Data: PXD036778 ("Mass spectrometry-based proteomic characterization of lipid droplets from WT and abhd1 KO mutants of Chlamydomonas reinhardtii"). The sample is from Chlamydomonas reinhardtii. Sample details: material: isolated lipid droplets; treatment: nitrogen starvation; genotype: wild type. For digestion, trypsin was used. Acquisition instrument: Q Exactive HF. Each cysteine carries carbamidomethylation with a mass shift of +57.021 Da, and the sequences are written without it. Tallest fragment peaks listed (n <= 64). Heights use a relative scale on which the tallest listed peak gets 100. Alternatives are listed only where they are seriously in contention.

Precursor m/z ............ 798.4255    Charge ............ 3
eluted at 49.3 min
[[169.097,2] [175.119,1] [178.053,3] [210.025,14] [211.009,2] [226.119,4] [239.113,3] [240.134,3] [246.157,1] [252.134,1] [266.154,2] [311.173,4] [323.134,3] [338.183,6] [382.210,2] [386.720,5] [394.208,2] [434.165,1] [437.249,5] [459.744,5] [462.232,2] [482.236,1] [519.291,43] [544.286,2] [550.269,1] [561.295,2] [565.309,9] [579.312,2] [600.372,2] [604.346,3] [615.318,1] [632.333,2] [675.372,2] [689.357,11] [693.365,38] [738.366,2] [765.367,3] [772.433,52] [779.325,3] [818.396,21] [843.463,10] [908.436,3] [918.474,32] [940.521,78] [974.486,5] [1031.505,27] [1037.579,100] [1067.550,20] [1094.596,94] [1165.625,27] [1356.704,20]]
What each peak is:
y1 +R	175.119
y6	604.346
y7 +A	675.372
y8 +P	772.433
y8++	386.720
y9 +A	843.463
y10 +P	940.521
y11 +P	1037.579
y11++	519.291
y12 +G	1094.596
y13 +A	1165.625
b2 +TH	239.113
b3 +V	338.183
b4 +V	437.249
b5 +Q	565.309
b6 +Q	693.365
b8 +PQ	918.474
b8++	459.744
b11++ +PAA	579.312
b14 +AAG	1356.704
int. PA	169.097
int. QP	226.119
int. PAA	240.134
int. GPP	252.134
int. PAAA	311.173
int. PAAAA	382.210
int. PQPA	394.208
int. QQPQ	482.236
Call: THVVQQPQPAAAAGPPAPAAAVSTR
Match confidence: 0.99
PTMs: none; Chemical formula: C104H169N33O32; Precursor error: -2.7 ppm; Explained intensity: 81%; Bonds covered: 16 of 24; Measured neutral mass: 2392.255 Da